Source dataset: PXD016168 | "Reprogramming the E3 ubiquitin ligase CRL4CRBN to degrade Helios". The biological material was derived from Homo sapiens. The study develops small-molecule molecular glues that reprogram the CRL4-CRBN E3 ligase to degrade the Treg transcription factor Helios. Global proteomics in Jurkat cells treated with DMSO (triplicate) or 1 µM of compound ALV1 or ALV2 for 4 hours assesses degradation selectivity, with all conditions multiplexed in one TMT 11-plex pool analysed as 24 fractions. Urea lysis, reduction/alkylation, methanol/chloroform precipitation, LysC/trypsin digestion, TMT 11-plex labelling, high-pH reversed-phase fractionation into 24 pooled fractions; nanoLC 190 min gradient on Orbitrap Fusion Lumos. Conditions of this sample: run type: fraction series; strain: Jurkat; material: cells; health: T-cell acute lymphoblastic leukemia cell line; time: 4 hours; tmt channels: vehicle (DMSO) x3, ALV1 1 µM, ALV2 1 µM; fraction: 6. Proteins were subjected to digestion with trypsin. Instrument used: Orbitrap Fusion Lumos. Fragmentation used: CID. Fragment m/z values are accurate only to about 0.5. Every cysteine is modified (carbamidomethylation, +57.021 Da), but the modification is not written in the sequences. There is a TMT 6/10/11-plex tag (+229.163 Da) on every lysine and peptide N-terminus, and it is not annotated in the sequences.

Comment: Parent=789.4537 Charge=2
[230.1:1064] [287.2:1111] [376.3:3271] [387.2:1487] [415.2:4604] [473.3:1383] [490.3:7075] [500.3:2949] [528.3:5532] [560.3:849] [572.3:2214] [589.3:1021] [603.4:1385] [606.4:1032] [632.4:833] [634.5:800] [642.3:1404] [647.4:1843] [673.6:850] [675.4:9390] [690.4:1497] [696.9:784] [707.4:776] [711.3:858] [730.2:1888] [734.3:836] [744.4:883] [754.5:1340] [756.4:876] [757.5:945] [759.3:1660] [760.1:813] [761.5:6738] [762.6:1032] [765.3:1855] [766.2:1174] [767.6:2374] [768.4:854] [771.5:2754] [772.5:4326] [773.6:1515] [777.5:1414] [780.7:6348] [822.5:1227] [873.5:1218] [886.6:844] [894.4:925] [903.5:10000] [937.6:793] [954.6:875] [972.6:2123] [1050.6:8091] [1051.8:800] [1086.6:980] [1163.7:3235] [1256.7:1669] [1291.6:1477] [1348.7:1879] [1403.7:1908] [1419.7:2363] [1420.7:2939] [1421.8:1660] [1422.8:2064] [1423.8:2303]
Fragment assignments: 287.2 (b1), 387.2 (a2), 415.2 (b2), 500.3 (a3), 528.3 (b3), 589.3 (y5-NH3), 606.4 (y5), 647.4 (a4), 675.4 (b4), 744.4 (a5), 754.5 (b5-H2O), 772.5 (b5), 773.6 (b5 iso1), 780.7 (parent-H2O^2+), 873.5 (b6), 903.5 (y8), 954.6 (b7-H2O), 972.6 (b7), 1050.6 (y9), 1086.6 (b8), 1163.7 (y10), 1256.7 (b10), 1291.6 (y11), 1403.7 (b11)
Best candidate: GQIFPTVNGLFR (99%)
Modified residues: only the fixed ones | Monoisotopic mass: 1576.8929 Da | Intensity explained: 52% | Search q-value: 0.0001 | Taxon: Homo sapiens